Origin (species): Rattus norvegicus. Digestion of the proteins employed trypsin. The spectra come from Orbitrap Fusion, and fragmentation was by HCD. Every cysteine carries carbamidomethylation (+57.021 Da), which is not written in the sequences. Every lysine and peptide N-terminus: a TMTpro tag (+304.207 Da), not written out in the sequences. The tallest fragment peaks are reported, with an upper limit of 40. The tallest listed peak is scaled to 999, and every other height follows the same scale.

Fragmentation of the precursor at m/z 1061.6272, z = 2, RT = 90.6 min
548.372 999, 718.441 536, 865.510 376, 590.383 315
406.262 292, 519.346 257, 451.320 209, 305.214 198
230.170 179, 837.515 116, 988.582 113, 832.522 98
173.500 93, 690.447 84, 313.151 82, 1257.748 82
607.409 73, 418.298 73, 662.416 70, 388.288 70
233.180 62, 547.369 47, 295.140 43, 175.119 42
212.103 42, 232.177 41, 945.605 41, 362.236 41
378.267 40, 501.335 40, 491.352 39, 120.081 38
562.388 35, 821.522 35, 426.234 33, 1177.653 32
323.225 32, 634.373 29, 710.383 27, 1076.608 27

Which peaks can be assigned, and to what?
- y1, 451.320
- y2, 548.372
- y3, 662.416
- y5, 832.522
- y6, 945.605
- y9, 1257.748
- b1, 406.262
- b2, 519.346
- b3, 590.383
- b4, 718.441
- b5, 865.510
- b7, 1076.608
- b8, 1177.653
- b2-H2O, 501.335
- a1, 378.267
- a2, 491.352
- a3, 562.388
- a4, 690.447
- a5, 837.515
- PN internal, 212.103
- PNT-H2O internal, 295.140
- PNT internal, 313.151
- PNTL internal, 426.234
- immonium F, 120.081
- cleaved tag, 305.214

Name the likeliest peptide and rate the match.
TLAQFPNTLLGNPK
Estimated confidence: 99%

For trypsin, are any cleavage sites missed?
None.